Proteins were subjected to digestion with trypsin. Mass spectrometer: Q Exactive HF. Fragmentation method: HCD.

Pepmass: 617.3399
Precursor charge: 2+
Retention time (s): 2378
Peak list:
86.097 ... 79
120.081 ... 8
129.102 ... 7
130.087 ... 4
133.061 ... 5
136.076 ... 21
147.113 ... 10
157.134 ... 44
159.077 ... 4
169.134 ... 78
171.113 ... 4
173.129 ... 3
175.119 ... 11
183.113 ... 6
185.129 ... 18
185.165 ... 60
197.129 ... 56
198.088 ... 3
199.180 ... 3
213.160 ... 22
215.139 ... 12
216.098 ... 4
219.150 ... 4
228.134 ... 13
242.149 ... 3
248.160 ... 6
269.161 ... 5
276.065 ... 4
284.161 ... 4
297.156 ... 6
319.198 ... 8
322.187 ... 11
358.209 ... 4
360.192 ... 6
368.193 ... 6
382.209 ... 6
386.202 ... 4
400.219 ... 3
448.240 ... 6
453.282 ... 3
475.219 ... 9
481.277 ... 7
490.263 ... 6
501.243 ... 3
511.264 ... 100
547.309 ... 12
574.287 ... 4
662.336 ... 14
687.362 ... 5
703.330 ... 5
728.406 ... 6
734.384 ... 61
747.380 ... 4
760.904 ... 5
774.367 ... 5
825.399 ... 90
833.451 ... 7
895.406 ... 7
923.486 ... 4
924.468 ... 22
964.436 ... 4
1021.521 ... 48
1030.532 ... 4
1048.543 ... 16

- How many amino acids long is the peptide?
  Residues: 11.

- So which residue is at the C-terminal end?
  Lysine [K].

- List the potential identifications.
  - VLPVYDVEATK | 0.99

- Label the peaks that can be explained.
  * 147.113 = y1
* 248.160 = y2
* 319.198 = y3
* 448.240 = y4
* 547.309 = y5
* 662.336 = y6
* 825.399 = y7
* 924.468 = y8
* 1021.521 = y9
* 511.264 = y9 2+
* 213.160 = b2
* 129.102 = y1-H2O
* 130.087 = y1-NH3
* 185.165 = a2
* 169.134 = int PV-CO
* 197.129 = int PV
* 360.192 = int PVY
* 475.219 = int PVYD
* 574.287 = int PVYDV
* 703.330 = int PVYDVE
* 86.097 = immonium L/I
* 136.076 = immonium Y
Likely also present: ALGGTVPFGQASK, charge 2, m/z 616.84; its peaks: b2 185.129, b3 242.149, b5 400.219, y5 490.263, y7 734.384, y8 833.451, y11 1048.543